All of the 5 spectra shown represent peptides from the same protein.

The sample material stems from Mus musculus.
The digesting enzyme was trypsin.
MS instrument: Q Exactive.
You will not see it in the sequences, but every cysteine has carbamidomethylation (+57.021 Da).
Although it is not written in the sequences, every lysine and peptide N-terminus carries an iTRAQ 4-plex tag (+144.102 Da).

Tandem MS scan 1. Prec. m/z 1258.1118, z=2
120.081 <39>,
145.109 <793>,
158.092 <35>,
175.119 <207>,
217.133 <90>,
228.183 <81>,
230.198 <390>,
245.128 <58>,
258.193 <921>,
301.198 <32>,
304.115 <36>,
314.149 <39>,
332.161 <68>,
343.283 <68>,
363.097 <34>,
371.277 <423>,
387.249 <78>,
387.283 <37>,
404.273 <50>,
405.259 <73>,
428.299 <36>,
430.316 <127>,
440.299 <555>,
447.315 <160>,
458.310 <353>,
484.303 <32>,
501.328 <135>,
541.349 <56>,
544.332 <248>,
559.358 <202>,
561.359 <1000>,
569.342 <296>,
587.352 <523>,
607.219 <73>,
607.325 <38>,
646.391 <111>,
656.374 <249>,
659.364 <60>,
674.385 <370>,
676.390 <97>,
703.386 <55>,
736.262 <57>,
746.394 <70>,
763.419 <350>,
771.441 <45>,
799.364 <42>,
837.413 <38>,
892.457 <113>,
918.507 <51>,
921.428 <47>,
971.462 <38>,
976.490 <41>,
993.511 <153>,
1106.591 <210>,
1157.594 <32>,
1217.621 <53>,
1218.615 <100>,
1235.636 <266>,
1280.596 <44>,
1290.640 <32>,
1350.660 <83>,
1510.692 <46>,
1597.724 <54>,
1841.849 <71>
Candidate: LLSESPFSCDELTESDNKR
Confidence: very strong
Assigned peaks: y1+ +R (175.12) | y2+ +K (447.32) | y3+ +N (561.36) | y4+ +D (676.39) | y5+ +S (763.42) | y6+ +E (892.46) | y7+ +T (993.51) | y8+ +L (1106.59) | y9+ +E (1235.64) | y10+ +D (1350.66) | y11+ +C (1510.69) | y12+ +S (1597.72) | y12++ (799.36) | y14+ +PF (1841.85) | y14++ (921.43) | b1+ +L (258.19) | b2+ +L (371.28) | b3+ +S (458.31) | b4+ +E (587.35) | b5+ +S (674.39) | b6+ +P (771.44) | b7+ +F (918.51) | b10+ +SCD (1280.60) | y1-NH3+ (158.09) | y3-NH3+ (544.33) | y4-NH3+ (659.36) | y5-NH3+ (746.39) | y7-NH3+ (976.49) | y9-H2O+ (1217.62) | y9-NH3+ (1218.62) | b3-H2O+ (440.30) | b4-H2O+ (569.34) | b5-H2O+ (656.37) | a1+ (230.20) | a2+ (343.28) | a3+ (430.32) | a4+ (559.36) | a5+ (646.39) | internal-PF-CO (217.13) | internal-PF (245.13) | internal-SES (304.12) | internal-SPF-H2O (314.15) | internal-SPF (332.16) | internal-SCD (363.10) | internal-NK (387.25) | internal-PFSCD (607.22) | internal-PFSCDE (736.26) | imm(F) (120.08) | tag ion (145.11)

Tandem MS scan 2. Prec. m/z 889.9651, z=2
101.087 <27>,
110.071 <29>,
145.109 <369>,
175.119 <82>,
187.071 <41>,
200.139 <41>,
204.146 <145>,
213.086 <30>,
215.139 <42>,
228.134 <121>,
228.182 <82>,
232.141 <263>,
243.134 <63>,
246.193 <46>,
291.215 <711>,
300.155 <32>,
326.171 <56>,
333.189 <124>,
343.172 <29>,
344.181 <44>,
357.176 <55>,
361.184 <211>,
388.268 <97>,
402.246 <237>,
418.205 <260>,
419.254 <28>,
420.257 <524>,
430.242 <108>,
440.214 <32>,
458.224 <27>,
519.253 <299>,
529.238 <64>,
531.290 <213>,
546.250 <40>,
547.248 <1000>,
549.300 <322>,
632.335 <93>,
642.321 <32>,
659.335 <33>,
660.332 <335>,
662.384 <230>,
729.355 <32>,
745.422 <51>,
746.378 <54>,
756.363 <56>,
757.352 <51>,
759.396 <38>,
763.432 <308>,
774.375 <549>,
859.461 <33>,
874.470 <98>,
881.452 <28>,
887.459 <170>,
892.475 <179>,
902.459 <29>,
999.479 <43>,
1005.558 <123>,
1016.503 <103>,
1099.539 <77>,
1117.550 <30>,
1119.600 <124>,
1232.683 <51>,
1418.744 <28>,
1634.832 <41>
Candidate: SEGELNLETLEEK
Confidence: very strong
Assigned peaks: y1+ +K (291.22) | y2+ +E (420.26) | y3+ +E (549.30) | y4+ +L (662.38) | y5+ +T (763.43) | y6+ +E (892.48) | y7+ +L (1005.56) | y8+ +N (1119.60) | y9+ +L (1232.68) | y11+ +GE (1418.74) | b1+ +S (232.14) | b2+ +E (361.18) | b3+ +G (418.21) | b4+ +E (547.25) | b5+ +L (660.33) | b6+ +N (774.38) | b7+ +L (887.46) | b8+ +E (1016.50) | b9+ +T (1117.55) | y2-H2O+ (402.25) | y3-H2O+ (531.29) | y5-H2O+ (745.42) | y6-H2O+ (874.47) | b2-H2O+ (343.17) | b4-H2O+ (529.24) | b5-H2O+ (642.32) | b6-H2O+ (756.36) | b6-NH3+ (757.35) | b8-NH3+ (999.48) | b9-H2O+ (1099.54) | a1+ (204.15) | a2+ (333.19) | a4+ (519.25) | a5+ (632.34) | a6+ (746.38) | a7+ (859.46) | p-NH3++ (881.45) | internal-EG (187.07) | internal-LN-CO (200.14) | internal-TL (215.14) | internal-LN (228.13) | internal-EL (243.13) | internal-GEL (300.16) | internal-LET-H2O (326.17) | internal-LET (344.18) | internal-ELN (357.18) | internal-NLET (458.22) | tag ion (145.11)

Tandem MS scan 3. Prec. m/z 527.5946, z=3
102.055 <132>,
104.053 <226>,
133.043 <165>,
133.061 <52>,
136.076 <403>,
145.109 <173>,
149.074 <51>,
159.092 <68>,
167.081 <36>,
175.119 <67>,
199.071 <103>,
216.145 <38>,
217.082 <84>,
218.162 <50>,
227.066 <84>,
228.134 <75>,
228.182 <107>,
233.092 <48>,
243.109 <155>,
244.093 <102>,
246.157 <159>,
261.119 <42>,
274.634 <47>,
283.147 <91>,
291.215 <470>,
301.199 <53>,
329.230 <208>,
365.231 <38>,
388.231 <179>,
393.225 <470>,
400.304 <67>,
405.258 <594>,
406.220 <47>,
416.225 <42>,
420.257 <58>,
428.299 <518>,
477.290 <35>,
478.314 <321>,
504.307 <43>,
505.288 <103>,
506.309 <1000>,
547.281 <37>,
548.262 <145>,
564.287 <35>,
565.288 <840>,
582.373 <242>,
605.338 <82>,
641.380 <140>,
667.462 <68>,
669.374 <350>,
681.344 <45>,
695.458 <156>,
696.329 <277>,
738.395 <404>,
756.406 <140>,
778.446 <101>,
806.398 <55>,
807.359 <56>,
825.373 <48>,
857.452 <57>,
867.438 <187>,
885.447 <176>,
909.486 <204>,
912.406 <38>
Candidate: TFLYSEMCNK
Confidence: very strong
Assigned peaks: y1+ +K (291.22) | y2+ +N (405.26) | y3+ +C (565.29) | y3++ (283.15) | y4+ +M (696.33) | y5+ +E (825.37) | y6+ +S (912.41) | b1+ +T (246.16) | b2+ +F (393.23) | b3+ +L (506.31) | b4+ +Y (669.37) | b5+ +S (756.41) | b6+ +E (885.45) | y2-NH3+ (388.23) | y3-H2O+ (547.28) | y3-NH3+ (548.26) | y3-NH3++ (274.63) | y5-H2O+ (807.36) | b5-H2O+ (738.40) | b6-H2O+ (867.44) | a1+ (218.16) | a2+ (365.23) | a3+ (478.31) | a4+ (641.38) | a6+ (857.45) | internal-SE-H2O (199.07) | internal-SE (217.08) | imm(E) (102.06) | imm(M) (104.05) | imm(C(cam)) (133.04) | imm(Y) (136.08) | tag ion (145.11)

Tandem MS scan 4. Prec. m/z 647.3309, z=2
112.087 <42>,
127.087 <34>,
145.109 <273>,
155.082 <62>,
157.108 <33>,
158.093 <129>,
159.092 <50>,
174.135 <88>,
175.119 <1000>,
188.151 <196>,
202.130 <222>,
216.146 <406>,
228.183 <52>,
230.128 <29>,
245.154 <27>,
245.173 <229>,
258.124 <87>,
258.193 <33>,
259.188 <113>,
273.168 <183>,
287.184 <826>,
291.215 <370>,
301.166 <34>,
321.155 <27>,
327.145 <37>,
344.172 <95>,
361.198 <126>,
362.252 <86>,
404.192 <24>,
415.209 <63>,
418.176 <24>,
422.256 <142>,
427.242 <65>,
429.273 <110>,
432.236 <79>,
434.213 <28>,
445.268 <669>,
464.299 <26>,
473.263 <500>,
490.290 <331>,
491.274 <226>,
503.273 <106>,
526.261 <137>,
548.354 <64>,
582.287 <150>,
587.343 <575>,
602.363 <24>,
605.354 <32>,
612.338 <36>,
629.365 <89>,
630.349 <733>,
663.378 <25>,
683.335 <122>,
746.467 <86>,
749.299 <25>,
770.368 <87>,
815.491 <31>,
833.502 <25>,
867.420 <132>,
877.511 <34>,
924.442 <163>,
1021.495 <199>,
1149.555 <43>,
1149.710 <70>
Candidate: GAPGPSTCMK
Confidence: very strong
Assigned peaks: y1+ +K (291.22) | y2+ +M (422.26) | y3+ +C (582.29) | y4+ +T (683.34) | y5+ +S (770.37) | y6+ +P (867.42) | y6++ (434.21) | y7+ +G (924.44) | y8+ +P (1021.50) | b1+ +G (202.13) | b2+ +A (273.17) | b4+ +PG (427.24) | a1+ (174.14) | a2+ (245.17) | tag ion (145.11)

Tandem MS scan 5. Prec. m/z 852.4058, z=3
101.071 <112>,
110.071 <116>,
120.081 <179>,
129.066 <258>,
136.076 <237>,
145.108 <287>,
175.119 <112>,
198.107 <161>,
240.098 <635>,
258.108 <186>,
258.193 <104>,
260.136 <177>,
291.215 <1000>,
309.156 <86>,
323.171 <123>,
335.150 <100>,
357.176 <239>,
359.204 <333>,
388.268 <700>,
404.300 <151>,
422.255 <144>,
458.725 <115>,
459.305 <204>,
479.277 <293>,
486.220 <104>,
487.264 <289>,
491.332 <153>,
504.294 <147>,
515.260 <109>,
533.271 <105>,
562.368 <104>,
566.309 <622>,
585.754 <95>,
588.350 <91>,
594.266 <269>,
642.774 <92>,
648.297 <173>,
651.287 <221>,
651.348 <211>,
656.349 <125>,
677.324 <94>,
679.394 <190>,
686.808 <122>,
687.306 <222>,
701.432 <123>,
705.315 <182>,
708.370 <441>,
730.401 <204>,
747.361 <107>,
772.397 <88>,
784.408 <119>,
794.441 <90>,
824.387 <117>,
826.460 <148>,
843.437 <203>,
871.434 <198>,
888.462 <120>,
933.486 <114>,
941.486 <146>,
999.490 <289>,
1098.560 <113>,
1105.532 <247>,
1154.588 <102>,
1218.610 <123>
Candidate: RPEEQCQDNAELDFISGMK
Confidence: very strong
Assigned peaks: y1+ +K (291.22) | y2+ +M (422.26) | y3+ +G (479.28) | y4+ +S (566.31) | y5+ +I (679.39) | y6+ +F (826.46) | y7+ +D (941.49) | b4+ (656.35) | b5+ +Q (784.41) | b8++ +CQD (594.27) | b9++ +N (651.29) | b10++ +A (686.81) | b8-NH3++ (585.75) | b9-NH3++ (642.77) | imm(Q) (101.07) | imm(F) (120.08) | tag ion (145.11)

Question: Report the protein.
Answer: A-kinase anchor protein 4 (Akap4, Q60662).

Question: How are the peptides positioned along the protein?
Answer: SEGELNLETLEEK (65-77), TFLYSEMCNK (298-307), GAPGPSTCMK (607-616), LLSESPFSCDELTESDNKR (638-656), RPEEQCQDNAELDFISGMK (671-689).

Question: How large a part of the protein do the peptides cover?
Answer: Residues covered: 71; residues in the protein: 849; coverage: 8%.